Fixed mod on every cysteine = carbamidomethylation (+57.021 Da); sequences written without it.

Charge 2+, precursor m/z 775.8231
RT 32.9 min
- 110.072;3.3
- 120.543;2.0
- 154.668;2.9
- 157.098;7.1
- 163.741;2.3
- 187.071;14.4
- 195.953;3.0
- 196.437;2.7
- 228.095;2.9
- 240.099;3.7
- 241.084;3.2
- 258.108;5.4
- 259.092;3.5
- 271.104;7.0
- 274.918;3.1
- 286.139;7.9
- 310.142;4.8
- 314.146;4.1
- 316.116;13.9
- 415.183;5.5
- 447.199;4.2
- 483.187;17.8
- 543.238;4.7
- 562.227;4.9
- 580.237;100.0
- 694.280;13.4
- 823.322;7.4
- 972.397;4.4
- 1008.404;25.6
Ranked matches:
1. VGEEQGQENPPDHD	very high, 99%
PTMs: none; Calculated monoisotopic mass: 1549.6281 Da; Error: +2.3 ppm; Bonds covered: 9 of 13; Protein: Lysine-specific demethylase 3B (KDM3B, Q7LBC6); Residues: 1632-1645
Annotated peaks: 110.072 (imm. H) | 157.098 (b2) | 187.071 (GE internal) | 240.099 (EQ-H2O internal) | 241.084 (EE-H2O internal) | 258.108 (EQ internal) | 259.092 (EE internal) | 271.104 (y2) | 286.139 (b3) | 310.142 (PPD internal) | 314.146 (QGQ internal) | 316.116 (GEE internal) | 415.183 (b4) | 447.199 (PPDH internal) | 483.187 (y4) | 543.238 (b5) | 562.227 (y5-H2O) | 580.237 (y5) | 694.280 (y6) | 823.322 (y7) | 1008.404 (y9)

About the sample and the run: Taxon: Homo sapiens. Recorded for this sample: strain: HEK293T; material: cells; method: Q Exactive, data-dependent MS/MS. Precursor fragmentation: HCD.